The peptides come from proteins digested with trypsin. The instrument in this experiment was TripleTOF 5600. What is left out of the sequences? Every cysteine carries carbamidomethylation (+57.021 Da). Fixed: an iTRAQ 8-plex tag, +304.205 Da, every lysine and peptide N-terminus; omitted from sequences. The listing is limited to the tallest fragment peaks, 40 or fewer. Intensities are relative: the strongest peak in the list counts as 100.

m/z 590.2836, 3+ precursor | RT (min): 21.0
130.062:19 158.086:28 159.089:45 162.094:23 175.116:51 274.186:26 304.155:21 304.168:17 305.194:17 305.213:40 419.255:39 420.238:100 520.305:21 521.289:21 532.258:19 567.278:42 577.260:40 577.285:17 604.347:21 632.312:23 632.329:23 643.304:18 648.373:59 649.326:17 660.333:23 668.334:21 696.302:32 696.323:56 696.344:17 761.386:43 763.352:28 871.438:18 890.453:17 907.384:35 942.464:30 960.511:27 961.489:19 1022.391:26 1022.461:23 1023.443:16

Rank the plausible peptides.
DM(ox)EIAQTQEEVR (confidence 0.99)

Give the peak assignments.
y1 175.116, y2 274.186, y5 660.333, y6 761.386, b1 420.238, b2 567.278, b3 696.323, y5-17 643.304, y7-18 871.438, y8-18 942.464, a3 668.334, whole tag 305.213

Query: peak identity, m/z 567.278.
The ion at m/z 567.278 is b2, corresponding to the first 2 residues (DM), charge 1+.

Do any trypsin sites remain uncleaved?
No missed cleavages.